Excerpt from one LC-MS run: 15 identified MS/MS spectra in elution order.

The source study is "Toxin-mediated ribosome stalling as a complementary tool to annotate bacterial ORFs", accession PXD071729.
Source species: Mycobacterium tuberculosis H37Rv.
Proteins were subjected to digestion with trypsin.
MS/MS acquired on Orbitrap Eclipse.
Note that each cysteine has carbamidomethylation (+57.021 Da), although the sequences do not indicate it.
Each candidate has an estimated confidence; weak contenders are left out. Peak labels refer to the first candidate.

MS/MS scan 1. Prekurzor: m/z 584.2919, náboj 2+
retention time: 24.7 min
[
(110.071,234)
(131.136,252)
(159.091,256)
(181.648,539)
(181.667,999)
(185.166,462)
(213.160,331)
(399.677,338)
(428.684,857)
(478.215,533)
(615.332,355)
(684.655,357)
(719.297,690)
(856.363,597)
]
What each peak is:
110.071,immonium H
185.166,a2
213.160,b2
428.684,y7^2
478.215,y8^2
719.297,y6
856.363,y7
Top candidate: VIVHEDENGR [0.90]

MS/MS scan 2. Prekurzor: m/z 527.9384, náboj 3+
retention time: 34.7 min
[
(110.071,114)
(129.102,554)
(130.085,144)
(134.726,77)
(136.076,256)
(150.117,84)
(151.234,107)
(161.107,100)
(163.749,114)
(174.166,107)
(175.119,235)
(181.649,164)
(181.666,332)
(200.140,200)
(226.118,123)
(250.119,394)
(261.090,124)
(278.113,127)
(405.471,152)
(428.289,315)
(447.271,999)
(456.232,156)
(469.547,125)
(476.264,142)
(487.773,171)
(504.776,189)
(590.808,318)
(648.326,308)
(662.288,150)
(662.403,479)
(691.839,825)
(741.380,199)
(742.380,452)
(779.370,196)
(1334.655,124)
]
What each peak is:
175.119,y1
200.140,b2
447.271,y8^2
590.808,y11^2
648.326,y12^2
691.839,y13^2
Top candidate: AKSDGDDPLRPASPR [0.90]

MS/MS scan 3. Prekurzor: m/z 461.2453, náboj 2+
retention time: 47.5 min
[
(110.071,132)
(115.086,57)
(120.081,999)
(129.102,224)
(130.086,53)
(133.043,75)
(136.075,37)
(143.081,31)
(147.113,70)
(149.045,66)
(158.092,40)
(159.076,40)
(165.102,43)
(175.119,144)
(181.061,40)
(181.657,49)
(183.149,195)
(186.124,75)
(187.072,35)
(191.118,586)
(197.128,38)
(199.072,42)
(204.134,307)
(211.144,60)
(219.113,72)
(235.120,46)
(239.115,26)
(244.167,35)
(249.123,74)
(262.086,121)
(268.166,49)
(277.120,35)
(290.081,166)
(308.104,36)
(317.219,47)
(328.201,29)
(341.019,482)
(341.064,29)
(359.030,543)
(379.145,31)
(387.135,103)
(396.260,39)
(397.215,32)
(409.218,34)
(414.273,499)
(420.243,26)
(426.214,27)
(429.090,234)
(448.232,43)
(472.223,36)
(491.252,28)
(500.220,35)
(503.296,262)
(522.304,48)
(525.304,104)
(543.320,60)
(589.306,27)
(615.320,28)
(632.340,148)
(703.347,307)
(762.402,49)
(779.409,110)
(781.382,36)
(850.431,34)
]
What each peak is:
115.086,a2
120.081,immonium F
143.081,b2
158.092,y1-NH3
175.119,y1
328.201,y3-NH3
503.296,y5
615.320,y6-NH3
632.340,y6
779.409,y7
850.431,y8
Top candidate: AAFESAGIR [0.99]
Probable co-eluting peptide: AFCEPIGK, charge 2, m/z 461.23; its peaks: y1 147.113, y2 204.134, b2 219.113, y3 317.219, b3 379.145, y4 414.273, y6 703.347

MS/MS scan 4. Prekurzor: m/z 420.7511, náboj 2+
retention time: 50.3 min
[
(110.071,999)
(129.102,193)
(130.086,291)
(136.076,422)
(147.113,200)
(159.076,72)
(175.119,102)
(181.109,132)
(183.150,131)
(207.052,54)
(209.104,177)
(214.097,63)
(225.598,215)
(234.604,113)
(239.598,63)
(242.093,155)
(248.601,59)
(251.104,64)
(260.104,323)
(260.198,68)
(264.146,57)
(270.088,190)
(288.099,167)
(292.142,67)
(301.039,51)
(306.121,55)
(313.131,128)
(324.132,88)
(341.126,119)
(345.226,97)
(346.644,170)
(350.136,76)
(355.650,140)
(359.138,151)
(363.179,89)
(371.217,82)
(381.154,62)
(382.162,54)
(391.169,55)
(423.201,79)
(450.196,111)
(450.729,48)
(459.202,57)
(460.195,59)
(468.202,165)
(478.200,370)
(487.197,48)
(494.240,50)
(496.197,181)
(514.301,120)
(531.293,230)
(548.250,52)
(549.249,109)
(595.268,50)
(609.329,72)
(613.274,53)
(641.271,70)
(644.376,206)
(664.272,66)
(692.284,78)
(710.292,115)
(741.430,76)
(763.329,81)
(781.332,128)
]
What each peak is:
175.119,y1
345.226,y3
371.217,y7^2
531.293,y5
644.376,y6
741.430,y7
Top candidate: VPLADAVR [0.90]

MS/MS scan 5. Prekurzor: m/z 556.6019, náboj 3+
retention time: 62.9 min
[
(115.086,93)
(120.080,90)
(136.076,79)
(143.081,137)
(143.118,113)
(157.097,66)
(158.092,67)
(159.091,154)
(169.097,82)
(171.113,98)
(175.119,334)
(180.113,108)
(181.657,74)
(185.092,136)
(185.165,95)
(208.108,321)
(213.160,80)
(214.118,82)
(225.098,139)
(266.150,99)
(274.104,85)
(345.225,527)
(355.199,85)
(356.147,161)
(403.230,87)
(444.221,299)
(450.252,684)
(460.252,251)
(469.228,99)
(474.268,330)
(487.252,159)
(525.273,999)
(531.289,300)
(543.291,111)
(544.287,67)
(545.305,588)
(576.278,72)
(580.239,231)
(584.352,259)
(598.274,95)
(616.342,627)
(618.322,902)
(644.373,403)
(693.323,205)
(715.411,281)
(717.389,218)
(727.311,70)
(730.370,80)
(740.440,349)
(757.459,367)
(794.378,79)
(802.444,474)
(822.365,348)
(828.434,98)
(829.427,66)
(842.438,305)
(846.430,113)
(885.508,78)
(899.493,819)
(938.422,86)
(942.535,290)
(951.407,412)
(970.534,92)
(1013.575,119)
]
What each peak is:
158.092,y1-NH3
175.119,y1
225.098,b2
266.150,y5^2
274.104,int SAD
345.225,y3
356.147,int PEE
460.252,y4
469.228,int PEEL
531.289,y5
580.239,b5
598.274,int PEELE
618.322,y6
693.323,b6
717.389,y7
727.311,int PEELEE
822.365,b7
846.430,y8
951.407,b8
Top candidate: SHPEELEEVSADGLR [0.99]

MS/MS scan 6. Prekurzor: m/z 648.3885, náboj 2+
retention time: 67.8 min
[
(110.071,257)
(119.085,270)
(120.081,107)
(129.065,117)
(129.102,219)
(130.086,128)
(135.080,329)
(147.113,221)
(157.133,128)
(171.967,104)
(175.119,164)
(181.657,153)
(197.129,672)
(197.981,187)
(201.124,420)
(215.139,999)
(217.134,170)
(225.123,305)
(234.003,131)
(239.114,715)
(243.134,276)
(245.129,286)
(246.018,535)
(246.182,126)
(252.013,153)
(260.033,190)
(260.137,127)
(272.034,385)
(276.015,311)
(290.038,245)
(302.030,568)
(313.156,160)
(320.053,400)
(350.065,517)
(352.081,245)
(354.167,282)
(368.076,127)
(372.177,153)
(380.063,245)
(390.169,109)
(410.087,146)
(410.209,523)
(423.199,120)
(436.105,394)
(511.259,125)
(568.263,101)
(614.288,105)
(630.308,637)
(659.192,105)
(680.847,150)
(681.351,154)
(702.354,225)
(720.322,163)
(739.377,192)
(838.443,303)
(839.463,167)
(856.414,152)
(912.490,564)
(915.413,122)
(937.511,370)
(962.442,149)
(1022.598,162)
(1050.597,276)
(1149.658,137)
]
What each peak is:
129.102,y1-H2O
130.086,y1-NH3
147.113,y1
246.182,y2
739.377,b7
838.443,b8
937.511,b9
1022.598,a10
1050.597,b10
1149.658,b11
Top candidate: AELRPGDVVLVK [0.90]

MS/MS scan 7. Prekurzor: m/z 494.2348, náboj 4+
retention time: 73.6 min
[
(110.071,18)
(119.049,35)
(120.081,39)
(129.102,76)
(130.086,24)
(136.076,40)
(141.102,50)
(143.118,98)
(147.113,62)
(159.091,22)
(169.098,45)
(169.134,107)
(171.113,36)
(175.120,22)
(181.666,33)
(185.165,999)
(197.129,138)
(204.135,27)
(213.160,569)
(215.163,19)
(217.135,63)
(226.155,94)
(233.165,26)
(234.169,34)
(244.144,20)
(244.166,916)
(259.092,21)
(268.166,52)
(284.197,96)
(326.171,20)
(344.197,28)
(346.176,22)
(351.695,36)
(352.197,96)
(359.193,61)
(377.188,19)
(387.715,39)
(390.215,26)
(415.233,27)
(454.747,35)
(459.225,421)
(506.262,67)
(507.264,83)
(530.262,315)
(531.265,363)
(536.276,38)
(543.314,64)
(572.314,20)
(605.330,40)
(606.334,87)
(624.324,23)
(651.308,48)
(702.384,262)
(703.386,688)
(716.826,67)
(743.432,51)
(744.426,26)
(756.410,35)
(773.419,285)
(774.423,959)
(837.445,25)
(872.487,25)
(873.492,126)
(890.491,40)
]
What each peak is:
110.071,immonium H
129.102,y1-H2O
130.086,y1-NH3
136.076,immonium Y
143.118,a2
147.113,y1
159.091,immonium W
171.113,b2
204.135,y2
390.215,y3
454.747,y8^2
536.276,y9^2
624.324,y5
651.308,y11^2
716.826,y12^2
837.445,y7
Top candidate: AVEEIMDDYAGRPHWGK [0.90]
Probable co-eluting peptide: LVAPVFDPK, charge 2, m/z 493.29; its peaks: b2 213.160, y2 244.166, b3 284.197, y3 359.193, y4 506.262, y5 605.330, y6 702.384, y7 773.419, y8 872.487

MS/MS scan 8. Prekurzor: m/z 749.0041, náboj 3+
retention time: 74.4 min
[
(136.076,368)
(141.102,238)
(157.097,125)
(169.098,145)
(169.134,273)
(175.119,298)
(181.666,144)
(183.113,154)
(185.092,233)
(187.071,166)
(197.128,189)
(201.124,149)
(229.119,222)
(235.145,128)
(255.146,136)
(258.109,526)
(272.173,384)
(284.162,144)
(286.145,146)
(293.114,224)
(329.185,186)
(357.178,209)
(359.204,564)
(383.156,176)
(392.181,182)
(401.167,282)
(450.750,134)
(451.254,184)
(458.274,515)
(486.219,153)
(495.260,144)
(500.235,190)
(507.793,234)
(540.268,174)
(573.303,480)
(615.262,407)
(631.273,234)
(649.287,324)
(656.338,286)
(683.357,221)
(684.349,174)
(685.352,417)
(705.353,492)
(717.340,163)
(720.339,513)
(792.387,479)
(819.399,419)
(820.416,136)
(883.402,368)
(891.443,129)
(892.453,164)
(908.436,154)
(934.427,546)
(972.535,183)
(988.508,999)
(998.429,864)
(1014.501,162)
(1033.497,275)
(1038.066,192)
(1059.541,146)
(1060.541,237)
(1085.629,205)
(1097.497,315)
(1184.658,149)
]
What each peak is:
136.076,immonium Y
175.119,y1
255.146,y2-NH3
258.109,b3
272.173,y2
284.162,int VPS
329.185,a4
357.178,b4
359.204,y3
392.181,int VEY
401.167,int PSSE
458.274,y4
486.219,b5
500.235,int PSSEV
573.303,y5
615.262,int PSSEVD
631.273,b6-H2O
649.287,b6
656.338,y6-CH4SO
720.339,y6
819.399,y7-CH4SO
883.402,y7
934.427,y8-CH4SO
998.429,y8
1033.497,y9-CH4SO
1097.497,y9
Top candidate: AGEVEYVPSSEVDYM[Oxidation]DVSPR [0.99]
Probable co-eluting peptide: APPPIAHSTVLVAPVSPSTASSR, charge 3, m/z 748.08; its peaks: b2 169.098, y7 705.353, y8 792.387, y10 988.508, y11 1059.541

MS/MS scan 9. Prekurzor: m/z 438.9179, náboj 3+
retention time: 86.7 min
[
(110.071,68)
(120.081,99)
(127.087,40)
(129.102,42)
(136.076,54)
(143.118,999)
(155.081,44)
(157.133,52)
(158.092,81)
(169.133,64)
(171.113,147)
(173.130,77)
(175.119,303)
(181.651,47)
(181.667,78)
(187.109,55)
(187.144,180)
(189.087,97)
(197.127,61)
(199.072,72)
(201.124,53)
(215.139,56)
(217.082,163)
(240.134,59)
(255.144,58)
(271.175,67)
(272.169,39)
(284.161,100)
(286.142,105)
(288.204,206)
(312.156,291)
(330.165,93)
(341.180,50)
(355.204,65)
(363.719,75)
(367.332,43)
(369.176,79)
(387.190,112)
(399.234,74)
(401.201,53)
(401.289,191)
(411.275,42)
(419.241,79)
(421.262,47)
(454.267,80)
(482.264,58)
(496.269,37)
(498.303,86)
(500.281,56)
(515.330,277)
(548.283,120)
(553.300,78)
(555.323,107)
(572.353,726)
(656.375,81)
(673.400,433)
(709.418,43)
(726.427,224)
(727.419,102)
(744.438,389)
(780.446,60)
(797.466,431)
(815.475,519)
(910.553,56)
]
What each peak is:
143.118,a2
158.092,y1-NH3
171.113,b2
175.119,y1
187.144,int TI-CO
189.087,int DT-CO
197.127,int TI-H2O
199.072,int DT-H2O
215.139,int TI
217.082,int DT
271.175,y2-NH3
286.142,b3
288.204,y2
312.156,int LDT-H2O
330.165,int LDT
363.719,y7-H2O^2
369.176,b4-H2O
387.190,b4
399.234,y8-H2O^2
401.201,int DTIA
401.289,y3
482.264,b5-H2O
498.303,y4-NH3
515.330,y4
553.300,b6-H2O
555.323,y5-NH3
572.353,y5
656.375,y6-NH3
673.400,y6
726.427,y7-H2O
744.438,y7
797.466,y8-H2O
815.475,y8
910.553,y9-H2O
Top candidate: GLDTIAATGNILR [0.99]

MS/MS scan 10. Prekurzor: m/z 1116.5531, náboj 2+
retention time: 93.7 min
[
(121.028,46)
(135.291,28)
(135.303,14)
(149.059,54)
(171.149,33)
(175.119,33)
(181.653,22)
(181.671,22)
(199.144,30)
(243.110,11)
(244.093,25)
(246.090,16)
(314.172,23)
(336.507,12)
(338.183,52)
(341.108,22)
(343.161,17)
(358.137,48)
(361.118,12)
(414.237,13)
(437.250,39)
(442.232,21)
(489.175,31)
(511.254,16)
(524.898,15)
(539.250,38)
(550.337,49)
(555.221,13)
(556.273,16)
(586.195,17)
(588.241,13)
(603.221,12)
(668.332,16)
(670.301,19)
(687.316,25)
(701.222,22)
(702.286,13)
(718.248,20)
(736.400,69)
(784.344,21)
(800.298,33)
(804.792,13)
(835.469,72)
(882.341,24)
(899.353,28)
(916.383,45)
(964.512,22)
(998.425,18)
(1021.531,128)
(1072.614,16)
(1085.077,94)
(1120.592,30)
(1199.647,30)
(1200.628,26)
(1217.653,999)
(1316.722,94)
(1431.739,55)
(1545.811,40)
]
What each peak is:
171.149,a2
175.119,y1
199.144,b2
243.110,int QN
244.093,int DQ
246.090,int NM
314.172,b3
338.183,y2
343.161,int VDQ
358.137,int DQN
361.118,int MND
414.237,a4
437.250,y3
442.232,b4
489.175,int DQNM
539.250,b5-NH3
550.337,y4
556.273,b5
687.316,b6
736.400,y6
835.469,y7
899.353,b8-NH3
916.383,b8
964.512,y8
998.425,b9-NH3
1021.531,y9
1120.592,y10
1199.647,y11-H2O
1200.628,y11-NH3
1217.653,y11
1316.722,y12
1431.739,y13
Top candidate: VVDQNMNDVPVGEVGEIVYR [0.99]

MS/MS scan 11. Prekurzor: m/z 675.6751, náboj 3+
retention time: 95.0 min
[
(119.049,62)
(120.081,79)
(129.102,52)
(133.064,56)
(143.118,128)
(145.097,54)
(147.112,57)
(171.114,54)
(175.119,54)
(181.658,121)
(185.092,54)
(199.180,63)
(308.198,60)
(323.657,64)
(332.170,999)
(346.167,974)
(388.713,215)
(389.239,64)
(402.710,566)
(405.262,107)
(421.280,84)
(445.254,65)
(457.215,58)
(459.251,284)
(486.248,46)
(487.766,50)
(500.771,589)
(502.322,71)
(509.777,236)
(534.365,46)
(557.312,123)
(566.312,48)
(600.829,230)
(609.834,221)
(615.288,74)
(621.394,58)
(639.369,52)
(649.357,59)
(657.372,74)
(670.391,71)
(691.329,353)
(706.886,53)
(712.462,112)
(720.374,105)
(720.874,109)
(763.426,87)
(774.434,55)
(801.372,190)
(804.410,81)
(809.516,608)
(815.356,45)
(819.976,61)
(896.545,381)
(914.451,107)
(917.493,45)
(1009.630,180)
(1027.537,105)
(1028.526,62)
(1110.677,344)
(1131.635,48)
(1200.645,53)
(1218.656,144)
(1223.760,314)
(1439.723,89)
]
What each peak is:
129.102,y1-H2O
143.118,a2
147.112,y1
171.114,b2
486.248,y4
615.288,y5
720.374,y12^2
720.874,y12^2 iso1
801.372,y6
914.451,y7
1027.537,y8
1439.723,y12
Top candidate: GLTANEPSEVLIWEMHAK [0.90]
Probable co-eluting peptide: GRENPHILTLSPPILLEK, charge 3, m/z 676.39; its peaks: y3 389.239, b4 457.215, y4 502.322, b6 691.329, y6 712.462, b7 804.410, y7 809.516, y8 896.545, b8 917.493, y9 1009.630, y10 1110.677, b11 1218.656, y11 1223.760

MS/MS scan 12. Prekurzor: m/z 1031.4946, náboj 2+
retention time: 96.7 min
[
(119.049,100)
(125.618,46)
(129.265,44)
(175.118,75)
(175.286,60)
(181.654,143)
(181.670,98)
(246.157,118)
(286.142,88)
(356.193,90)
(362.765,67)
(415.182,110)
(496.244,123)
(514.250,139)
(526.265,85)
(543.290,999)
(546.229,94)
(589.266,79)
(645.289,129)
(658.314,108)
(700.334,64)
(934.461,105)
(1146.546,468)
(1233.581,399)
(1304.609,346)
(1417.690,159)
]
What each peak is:
175.118,y1
246.157,y2
496.244,b5-H2O
514.250,b5
526.265,y5-NH3
543.290,y5
645.289,b6
658.314,y6
934.461,y8
1146.546,y10
1233.581,y11
1304.609,y12
1417.690,y13
Top candidate: EVVDAMLASPDYLDPAEAR [0.99]

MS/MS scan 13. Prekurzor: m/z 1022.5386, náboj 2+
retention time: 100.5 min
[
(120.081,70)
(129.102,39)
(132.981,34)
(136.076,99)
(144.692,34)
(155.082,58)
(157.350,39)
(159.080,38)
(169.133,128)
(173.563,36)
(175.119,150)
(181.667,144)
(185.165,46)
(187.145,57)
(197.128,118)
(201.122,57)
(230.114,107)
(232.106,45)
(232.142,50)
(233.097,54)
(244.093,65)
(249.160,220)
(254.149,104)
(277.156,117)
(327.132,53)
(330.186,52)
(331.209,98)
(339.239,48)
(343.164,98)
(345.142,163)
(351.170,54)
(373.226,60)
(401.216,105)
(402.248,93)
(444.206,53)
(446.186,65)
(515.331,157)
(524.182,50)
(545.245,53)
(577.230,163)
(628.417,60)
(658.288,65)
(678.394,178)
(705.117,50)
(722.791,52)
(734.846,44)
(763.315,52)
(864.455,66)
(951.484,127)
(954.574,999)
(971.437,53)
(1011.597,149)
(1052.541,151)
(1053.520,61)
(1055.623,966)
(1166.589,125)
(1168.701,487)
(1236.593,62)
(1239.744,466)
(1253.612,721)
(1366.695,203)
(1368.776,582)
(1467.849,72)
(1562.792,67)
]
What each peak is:
175.119,y1
230.114,int TQ
233.097,b2
244.093,int QD
327.132,int TQD-H2O
343.164,int QDV
345.142,int TQD
402.248,y3
444.206,int TQDV
446.186,int TTQD
515.331,y4
577.230,b5
628.417,y5
658.288,b6-H2O
954.574,y8
971.437,b9-H2O
1055.623,y9
1168.701,y10
1239.744,y11
1368.776,y12
1467.849,y13
Top candidate: MTTQDVEAITPQTLINIR [0.99]

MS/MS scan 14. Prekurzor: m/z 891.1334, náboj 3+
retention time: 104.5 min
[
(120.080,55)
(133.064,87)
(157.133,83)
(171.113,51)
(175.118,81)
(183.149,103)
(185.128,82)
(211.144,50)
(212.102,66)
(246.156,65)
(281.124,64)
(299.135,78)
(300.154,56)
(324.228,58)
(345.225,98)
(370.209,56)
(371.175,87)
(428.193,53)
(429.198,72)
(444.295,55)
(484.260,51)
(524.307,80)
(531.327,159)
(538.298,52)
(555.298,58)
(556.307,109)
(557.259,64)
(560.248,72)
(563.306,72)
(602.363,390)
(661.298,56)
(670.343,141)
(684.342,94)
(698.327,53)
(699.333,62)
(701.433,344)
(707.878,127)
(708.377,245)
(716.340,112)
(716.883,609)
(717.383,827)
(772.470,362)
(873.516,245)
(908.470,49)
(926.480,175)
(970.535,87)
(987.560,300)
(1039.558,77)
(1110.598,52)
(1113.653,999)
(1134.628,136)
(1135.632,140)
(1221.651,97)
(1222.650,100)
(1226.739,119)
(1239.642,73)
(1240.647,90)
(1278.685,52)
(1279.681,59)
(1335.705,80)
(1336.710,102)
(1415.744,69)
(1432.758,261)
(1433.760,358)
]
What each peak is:
120.080,immonium F
157.133,a2
175.118,y1
183.149,int PI-CO
185.128,b2
211.144,int PI
212.102,int PGG
246.156,y2
299.135,int PGGS
324.228,int PIL
345.225,y3
370.209,b4
371.175,int CPI
444.295,y4
484.260,int CPIL
524.307,int PILAE
531.327,y5
538.298,b6-H2O
556.307,b6
560.248,int PGGSFN
602.363,y6
698.327,b7-H2O
701.433,y7
707.878,y15-H2O^2
716.340,b7
716.883,y15^2
717.383,y15^2 iso1
772.470,y8
873.516,y9
908.470,b9-H2O
926.480,b9
970.535,y10-NH3
987.560,y10
1039.558,b10
1110.598,b11
1134.628,y11
1135.632,y11 iso1
1221.651,y12
1222.650,y12 iso1
1239.642,b12
1240.647,b12 iso1
1278.685,y13
1279.681,y13 iso1
1335.705,y14
1336.710,y14 iso1
1432.758,y15
1433.760,y15 iso1
Top candidate: ALGQSVCPILAEPGGSFNTAVASVVAR [0.99]
Probable co-eluting peptide: GLEEQLPGGILLSTVEK, charge 2, m/z 892.00; its peaks: b2 171.113, b3 300.154, b4 429.198, b5 557.259, y5 563.306, b6 670.343, y11 1113.653, y12 1226.739

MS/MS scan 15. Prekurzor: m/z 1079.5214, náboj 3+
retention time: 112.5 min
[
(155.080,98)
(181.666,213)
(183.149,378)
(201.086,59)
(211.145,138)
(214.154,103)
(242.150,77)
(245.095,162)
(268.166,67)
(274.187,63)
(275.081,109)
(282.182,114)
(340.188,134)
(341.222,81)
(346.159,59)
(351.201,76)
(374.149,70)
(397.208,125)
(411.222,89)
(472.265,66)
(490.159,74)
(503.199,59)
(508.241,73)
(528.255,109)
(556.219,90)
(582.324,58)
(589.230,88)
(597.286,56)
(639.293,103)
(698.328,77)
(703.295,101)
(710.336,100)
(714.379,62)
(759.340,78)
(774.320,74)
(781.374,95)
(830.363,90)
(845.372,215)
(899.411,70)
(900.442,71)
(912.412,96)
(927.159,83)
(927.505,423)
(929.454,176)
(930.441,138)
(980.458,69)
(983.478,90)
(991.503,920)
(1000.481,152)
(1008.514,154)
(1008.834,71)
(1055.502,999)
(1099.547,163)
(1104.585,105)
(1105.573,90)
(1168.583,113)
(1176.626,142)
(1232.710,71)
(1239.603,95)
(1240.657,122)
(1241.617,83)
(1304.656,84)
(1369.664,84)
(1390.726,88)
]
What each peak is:
214.154,a2
242.150,b2
268.166,int GPI
275.081,int CGG
282.182,int ALP
340.188,int PIE
341.222,b3
374.149,int VCGG
397.208,int EGPI
411.222,int PIEA
472.265,b4
528.255,y9^2
556.219,y4
639.293,y5-CH4SO
698.328,b7-NH3
703.295,y5
774.320,y6
830.363,b8
845.372,y7
912.412,b9-NH3
929.454,b9
991.503,y9-CH4SO
1000.481,b10
1055.502,y9
1099.547,b11
1104.585,y10-CH4SO
1168.583,y10
1239.603,y11
Top candidate: QIVMGDADVAVCGGVEGPIEALPIAAFSM[Oxidation]M[Oxidation]R [0.90]